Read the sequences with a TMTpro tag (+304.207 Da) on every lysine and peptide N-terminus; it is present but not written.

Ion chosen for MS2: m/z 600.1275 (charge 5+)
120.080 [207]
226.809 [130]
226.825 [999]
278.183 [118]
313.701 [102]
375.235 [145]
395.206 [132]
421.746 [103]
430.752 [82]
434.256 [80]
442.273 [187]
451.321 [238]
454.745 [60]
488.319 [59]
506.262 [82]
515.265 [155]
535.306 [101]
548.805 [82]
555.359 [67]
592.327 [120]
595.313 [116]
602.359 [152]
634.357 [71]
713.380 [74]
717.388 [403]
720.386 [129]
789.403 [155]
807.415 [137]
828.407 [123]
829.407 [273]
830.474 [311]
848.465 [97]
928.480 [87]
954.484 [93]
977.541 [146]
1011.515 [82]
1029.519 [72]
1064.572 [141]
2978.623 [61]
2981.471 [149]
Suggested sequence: HLAFSVDDIDAAVAHLESHNVK
Match probability: 0.90
Monoisotopic mass: 2995.6013 Da
Precursor error: -0.0 ppm
Matched intensity: 21%
Bonds covered: 7 of 21
Observed mass: 2995.601 Da
Assigned peaks: 451.321 -> y1, 120.080 -> imm F, 442.273 -> b1, 278.183 -> b2^2+, 595.313 -> b8^2+, 421.746 -> b5-H2O^2+, 313.701 -> b3^2+, 430.752 -> b5^2+, 634.357 -> y8^2+, 555.359 -> b2

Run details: The peptides result from digestion with trypsin. Data acquired on Orbitrap Fusion Lumos.